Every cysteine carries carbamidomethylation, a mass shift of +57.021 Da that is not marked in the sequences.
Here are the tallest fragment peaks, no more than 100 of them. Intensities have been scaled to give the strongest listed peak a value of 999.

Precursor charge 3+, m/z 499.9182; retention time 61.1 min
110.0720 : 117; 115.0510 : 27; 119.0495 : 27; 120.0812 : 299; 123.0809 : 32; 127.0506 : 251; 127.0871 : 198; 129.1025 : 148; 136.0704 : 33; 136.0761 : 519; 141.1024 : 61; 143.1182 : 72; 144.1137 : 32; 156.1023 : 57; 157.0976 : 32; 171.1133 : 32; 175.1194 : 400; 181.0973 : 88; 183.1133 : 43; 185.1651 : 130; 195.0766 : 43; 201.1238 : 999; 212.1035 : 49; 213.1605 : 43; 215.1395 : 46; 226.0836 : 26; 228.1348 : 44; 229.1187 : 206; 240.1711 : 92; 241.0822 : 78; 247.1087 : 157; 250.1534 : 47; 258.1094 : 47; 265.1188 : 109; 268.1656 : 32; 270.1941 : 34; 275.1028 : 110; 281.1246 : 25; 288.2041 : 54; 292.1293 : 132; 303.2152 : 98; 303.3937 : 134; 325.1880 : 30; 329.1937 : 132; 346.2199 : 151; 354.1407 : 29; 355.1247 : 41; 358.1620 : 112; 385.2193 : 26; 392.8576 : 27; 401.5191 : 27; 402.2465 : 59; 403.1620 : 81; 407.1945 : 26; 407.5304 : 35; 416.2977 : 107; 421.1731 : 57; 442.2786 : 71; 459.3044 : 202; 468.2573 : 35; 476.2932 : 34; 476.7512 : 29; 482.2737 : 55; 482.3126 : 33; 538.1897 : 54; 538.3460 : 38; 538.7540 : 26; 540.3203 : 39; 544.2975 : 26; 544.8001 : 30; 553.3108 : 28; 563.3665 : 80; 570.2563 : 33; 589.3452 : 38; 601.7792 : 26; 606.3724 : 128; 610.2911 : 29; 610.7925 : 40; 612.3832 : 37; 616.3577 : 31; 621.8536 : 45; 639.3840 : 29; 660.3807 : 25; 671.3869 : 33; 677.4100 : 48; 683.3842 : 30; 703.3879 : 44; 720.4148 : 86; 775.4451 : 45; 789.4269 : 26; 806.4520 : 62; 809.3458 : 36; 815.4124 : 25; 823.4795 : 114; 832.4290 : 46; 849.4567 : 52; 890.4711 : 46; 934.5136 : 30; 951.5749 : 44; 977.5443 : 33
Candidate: DIEYQENFIK(carb)R [90%]
Mods: carbamylation on K10
Monoisotopic mass: 1496.7260 Da
Mass error: +4.5 ppm
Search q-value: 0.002
Observed mass: 1496.733 Da
Order not shown by the fragments: D1-I2, Y4-Q5
Peak assignments: 120.0812 (F immonium) | 136.0761 (Y immonium) | 175.1194 (y1+) | 201.1238 (a2+) | 229.1187 (b2+) | 258.1094 (QE internal) | 292.1293 (YQ internal) | 329.1937 (y2-NH3+) | 346.2199 (y2+) | 358.1620 (b3+) | 403.1620 (EYQ-H2O internal) | 421.1731 (EYQ internal) | 442.2786 (y3-NH3+) | 459.3044 (y3+) | 589.3452 (y4-NH3+) | 606.3724 (y4+) | 703.3879 (y5-NH3+) | 720.4148 (y5+) | 832.4290 (y6-NH3+) | 849.4567 (y6+)

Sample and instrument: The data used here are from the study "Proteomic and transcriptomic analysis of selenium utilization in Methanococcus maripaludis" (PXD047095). Species: Methanococcus maripaludis. Sample conditions: strain: JJ (DSM 2067); genome: CP026606; material: cells; medium: McSe medium. Digest: trypsin. Peptides were fragmented with HCD and the spectra were recorded on Q Exactive.